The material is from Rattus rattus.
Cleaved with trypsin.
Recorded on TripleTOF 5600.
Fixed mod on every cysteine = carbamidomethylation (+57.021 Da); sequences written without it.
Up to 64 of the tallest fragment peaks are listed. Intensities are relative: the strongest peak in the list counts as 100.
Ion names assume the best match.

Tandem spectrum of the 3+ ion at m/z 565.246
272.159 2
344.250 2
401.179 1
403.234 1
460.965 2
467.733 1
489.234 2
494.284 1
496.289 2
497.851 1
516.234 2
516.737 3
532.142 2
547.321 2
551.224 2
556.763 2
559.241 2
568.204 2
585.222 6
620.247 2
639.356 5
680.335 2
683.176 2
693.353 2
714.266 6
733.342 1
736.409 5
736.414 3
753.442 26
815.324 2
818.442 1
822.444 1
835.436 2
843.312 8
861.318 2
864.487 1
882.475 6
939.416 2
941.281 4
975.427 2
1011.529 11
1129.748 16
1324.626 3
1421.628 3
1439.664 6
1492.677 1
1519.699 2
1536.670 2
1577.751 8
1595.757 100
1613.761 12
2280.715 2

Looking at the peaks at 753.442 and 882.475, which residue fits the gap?
That is a gap of 129.033, so it matches glutamate (E) (residue mass 129.043).

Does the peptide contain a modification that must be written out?
Yes, the peptide is modified: phosphorylation on S4.

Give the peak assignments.
401.179 [b3], 403.234 [y3], 559.241 [precursor-H2O³⁺], 568.204 [b9²⁺], 585.222 [b5-H3PO4], 639.356 [y5-NH3], 714.266 [b6-H3PO4], 736.409 [y6-NH3], 753.442 [y6], 843.312 [b7-H3PO4], 882.475 [y7], 1011.529 [y8], 1324.626 [y11-H3PO4], 1421.628 [b12-H3PO4], 1439.664 [y12-H3PO4]

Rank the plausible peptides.
RDES[Phospho]DEEPPRVER (99%)

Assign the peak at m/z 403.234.
m/z 403.234 is due to y3, that is, the last 3 residues (VER), charge 1+.

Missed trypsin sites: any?
2; cleavage was missed after R1 and R10.

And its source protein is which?
KIAA1671 homolog (Kiaa1671, A0A0G2JZ88, Rattus norvegicus), residues 1664 to 1676.